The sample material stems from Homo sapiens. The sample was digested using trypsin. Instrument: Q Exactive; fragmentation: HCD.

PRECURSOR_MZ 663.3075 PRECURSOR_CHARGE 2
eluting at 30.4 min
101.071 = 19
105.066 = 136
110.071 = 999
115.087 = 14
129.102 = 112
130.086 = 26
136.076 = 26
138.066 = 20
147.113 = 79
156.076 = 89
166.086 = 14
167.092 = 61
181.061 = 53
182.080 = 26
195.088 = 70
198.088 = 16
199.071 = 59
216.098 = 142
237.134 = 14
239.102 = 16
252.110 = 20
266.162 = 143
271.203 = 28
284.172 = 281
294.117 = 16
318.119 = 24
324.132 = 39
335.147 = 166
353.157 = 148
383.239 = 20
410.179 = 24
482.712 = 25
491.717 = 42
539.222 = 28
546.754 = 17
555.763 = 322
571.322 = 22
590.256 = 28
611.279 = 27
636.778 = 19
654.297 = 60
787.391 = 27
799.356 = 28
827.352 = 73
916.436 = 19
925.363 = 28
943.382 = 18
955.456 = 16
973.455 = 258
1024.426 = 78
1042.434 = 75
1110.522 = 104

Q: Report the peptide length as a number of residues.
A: 12 residues long.

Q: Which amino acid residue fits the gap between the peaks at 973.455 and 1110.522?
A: The two peaks differ by 137.067; this matches histidine (H), residue mass 137.059.

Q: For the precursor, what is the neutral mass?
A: A neutral mass of 1324.600 Da follows from (m/z − 1.00728) × 2.

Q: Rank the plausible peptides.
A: SQHGESESTVHK (confidence 99%)

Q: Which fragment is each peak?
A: 110.071: H immonium, 555.763: y10^2, 284.172: y2, 973.455: y9, 335.147: b3-H2O, 353.157: b3, 266.162: y2-H2O, 216.098: b2, 129.102: y1-H2O, 1110.522: y10, 147.113: y1, 1024.426: b10-H2O, 1042.434: b10, 195.088: internal HG, 167.092: internal HG-CO, 654.297: parent-H2O^2, 199.071: b2-NH3, 324.132: internal HGE, 925.363: b9-H2O, 590.256: b11^2, 539.222: b5, 611.279: y11-NH3^2, 787.391: y7, 130.086: y1-NH3, 410.179: b4, 571.322: y5, 383.239: y3, 916.436: y8, 101.071: Q immonium, 943.382: b9, 546.754: y10-H2O^2, 198.088: b2-H2O, 955.456: y9-H2O, 237.134: internal VH